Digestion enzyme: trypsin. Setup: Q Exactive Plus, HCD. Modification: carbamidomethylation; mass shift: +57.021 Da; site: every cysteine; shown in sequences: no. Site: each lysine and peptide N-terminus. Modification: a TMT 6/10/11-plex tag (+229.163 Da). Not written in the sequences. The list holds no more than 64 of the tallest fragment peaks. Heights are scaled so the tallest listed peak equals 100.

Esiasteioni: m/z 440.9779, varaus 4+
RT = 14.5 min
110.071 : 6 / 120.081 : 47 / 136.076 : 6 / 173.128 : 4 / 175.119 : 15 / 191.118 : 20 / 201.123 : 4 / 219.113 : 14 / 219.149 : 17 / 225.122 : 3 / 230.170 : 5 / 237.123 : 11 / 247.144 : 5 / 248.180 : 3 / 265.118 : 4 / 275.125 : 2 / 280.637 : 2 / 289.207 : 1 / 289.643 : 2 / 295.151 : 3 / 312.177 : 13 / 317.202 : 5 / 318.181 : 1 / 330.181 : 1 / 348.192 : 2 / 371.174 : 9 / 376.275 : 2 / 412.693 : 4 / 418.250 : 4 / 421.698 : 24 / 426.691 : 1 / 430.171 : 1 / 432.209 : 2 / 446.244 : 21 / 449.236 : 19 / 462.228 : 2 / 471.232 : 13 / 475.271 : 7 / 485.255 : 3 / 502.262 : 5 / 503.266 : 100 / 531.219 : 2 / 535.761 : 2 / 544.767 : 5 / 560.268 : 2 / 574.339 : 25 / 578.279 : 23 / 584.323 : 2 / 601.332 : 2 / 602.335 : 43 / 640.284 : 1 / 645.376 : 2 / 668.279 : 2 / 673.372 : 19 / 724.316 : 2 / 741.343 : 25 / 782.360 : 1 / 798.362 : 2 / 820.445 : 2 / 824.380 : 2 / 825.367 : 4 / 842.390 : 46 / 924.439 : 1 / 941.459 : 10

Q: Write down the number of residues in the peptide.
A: Length: 13 residues.

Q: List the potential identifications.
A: SEGVAFVTYEHHR [99%]

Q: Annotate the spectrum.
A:
y1: 175.119
y2: 312.177
y3: 449.236
y3++: 225.122
y4: 578.279
y4++: 289.643
y5: 741.343
y5++: 371.174
y6: 842.390
y6++: 421.698
y7: 941.459
y7++: 471.232
y8++: 544.767
b1: 317.202
b2: 446.244
b3: 503.266
b4: 602.335
b5: 673.372
b6: 820.445
y2-NH3: 295.151
y3-NH3: 432.209
y4-H2O: 560.268
y4-H2O++: 280.637
y5-NH3: 724.316
y6-H2O: 824.380
y6-NH3: 825.367
y6-H2O++: 412.693
y7-NH3: 924.439
y7-H2O++: 462.228
y8-H2O++: 535.761
b3-H2O: 485.255
b4-H2O: 584.323
a1: 289.207
a2: 418.250
a3: 475.271
a4: 574.339
a5: 645.376
internal VT-CO: 173.128
internal AF-CO: 191.118
internal VT: 201.123
internal AF: 219.113
internal FV-CO: 219.149
internal TY-CO: 237.123
internal FV: 247.144
internal TY: 265.118
internal HH: 275.125
internal VAF: 318.181
internal FVT-H2O: 330.181
internal FVT: 348.192
internal YEH: 430.171
internal TYEH: 531.219
immonium H: 110.071
immonium F: 120.081
immonium Y: 136.076
whole tag: 230.170

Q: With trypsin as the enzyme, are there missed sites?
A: It has none.